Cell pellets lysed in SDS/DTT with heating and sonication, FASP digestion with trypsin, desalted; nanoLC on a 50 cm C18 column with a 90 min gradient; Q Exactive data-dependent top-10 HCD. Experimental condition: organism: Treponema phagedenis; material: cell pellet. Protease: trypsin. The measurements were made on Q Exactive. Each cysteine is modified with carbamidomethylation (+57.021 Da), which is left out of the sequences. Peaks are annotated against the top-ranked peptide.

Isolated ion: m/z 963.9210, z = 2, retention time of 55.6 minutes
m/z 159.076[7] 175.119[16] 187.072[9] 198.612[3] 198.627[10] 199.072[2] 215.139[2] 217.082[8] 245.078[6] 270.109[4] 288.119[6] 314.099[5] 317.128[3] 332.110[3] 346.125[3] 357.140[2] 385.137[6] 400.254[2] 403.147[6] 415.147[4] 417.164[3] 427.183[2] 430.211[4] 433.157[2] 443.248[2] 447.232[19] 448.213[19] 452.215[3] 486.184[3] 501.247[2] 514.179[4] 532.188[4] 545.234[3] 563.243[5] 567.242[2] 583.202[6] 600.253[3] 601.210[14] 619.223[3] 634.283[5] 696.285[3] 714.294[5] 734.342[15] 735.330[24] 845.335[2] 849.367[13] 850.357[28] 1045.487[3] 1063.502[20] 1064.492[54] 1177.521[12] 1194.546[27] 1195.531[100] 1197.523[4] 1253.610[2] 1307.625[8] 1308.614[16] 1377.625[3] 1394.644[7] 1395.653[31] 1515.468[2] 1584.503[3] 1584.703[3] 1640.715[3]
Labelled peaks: 1195.531 (y(11)), 1064.492 (y(10)), 1395.653 (y(13)), 850.357 (y(8)), 735.330 (y(7)), 448.213 (y(4)), 1308.614 (y(12)), 175.119 (y(1)), 601.210 (b(6)-H2O), 1177.521 (y(11)-H2O), 187.072 (b(2)), 217.082 (TD internal), 159.076 (a(2)), 245.078 (DE internal), 288.119 (b(3)), 385.137 (b(4)-H2O), 403.147 (b(4)), 314.099 (DES-H2O internal), 563.243 (y(5)), 714.294 (b(7)-H2O), 634.283 (y(6)), 532.188 (b(5)), 430.211 (y(4)-H2O), 514.179 (b(5)-H2O), 270.109 (b(3)-H2O), 619.223 (b(6)), 346.125 (TDE internal), 332.110 (DES internal), 545.234 (y(5)-H2O), 1377.625 (y(13)-H2O), 417.164 (ATDE internal), 433.157 (TDES internal), 199.072 (TD-H2O internal), 215.139 (TL internal), 845.335 (b(8)-H2O)
Putative IDs: {"DATDESIMTLDTADSAN(+0.98)R": 0.95}
Modified residues: deamidation on N17 | Bonds covered: 13 of 17 | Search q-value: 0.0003 | Order not shown by the fragments: D1-A2, T9-L10, S15-N17